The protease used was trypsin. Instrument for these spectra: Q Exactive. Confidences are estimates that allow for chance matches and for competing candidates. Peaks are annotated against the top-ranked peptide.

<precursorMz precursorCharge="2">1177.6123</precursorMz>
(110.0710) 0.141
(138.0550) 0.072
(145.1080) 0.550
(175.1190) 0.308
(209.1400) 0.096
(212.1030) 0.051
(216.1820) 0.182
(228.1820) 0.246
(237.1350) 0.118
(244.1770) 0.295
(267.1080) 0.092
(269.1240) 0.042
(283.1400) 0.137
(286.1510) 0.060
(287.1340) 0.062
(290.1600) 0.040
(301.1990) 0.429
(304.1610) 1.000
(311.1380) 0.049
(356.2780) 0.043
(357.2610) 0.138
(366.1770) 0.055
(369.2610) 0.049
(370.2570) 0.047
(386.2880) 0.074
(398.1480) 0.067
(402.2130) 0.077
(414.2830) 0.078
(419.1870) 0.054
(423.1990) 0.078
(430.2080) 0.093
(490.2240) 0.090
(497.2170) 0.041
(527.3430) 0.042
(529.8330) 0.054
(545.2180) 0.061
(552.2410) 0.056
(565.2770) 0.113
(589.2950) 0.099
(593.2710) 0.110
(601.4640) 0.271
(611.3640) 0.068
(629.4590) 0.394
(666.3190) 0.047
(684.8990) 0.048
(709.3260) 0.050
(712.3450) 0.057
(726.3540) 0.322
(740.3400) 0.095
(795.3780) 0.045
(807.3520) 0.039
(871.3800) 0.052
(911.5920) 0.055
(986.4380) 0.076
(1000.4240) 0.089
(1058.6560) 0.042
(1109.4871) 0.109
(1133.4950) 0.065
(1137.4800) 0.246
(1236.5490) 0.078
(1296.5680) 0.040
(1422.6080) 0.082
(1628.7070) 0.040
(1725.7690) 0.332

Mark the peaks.
y_1 175.1190 | y_2 304.1610 | y_3 419.1870 | y_4 490.2240 | y_5 589.2950 | y_6 726.3540 | y_8 986.4380 | y_9 1133.4950 | y_10 1296.5680 | y_14 1628.7070 | y_15 1725.7690 | b_1 244.1770 | b_2 357.2610 | b_3 629.4590 | b_7 911.5920 | b_8 1058.6560 | b_9++ 611.3640 | b_10++ 684.8990 | y_2-H2O 286.1510 | y_2-NH3 287.1340 | y_6-NH3 709.3260 | a_1 216.1820 | a_3 601.4640 | int(HV-CO) 209.1400 | int(PGG) 212.1030 | int(HV) 237.1350 | int(EH) 267.1080 | int(PGGA) 283.1400 | int(FY) 311.1380 | int(EHV) 366.1770 | int(K(+144.10)P) 370.2570 | int(LK(+144.10)) 386.2880 | int(MEH) 398.1480 | int(HVAD) 423.1990 | int(PGGAF) 430.2080 | int(MEHV) 497.2170 | int(FMEH) 545.2180 | int(PGGAFY) 593.2710 | imm H 110.0710 | whole tag 145.1080

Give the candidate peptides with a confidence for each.
(+144.10)-VLK(+144.10)PGGAFYFMEHVADER
ID confidence: near certain, 99%

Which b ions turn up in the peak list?
b1, b2, b3, b7, b8, b9 and b10.

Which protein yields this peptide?
UbiE1 (Tmt1a, Q1XG79), residues 163 to 180.

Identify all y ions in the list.
y1, y2, y3, y4, y5, y6, y8, y9, y10, y14 and y15.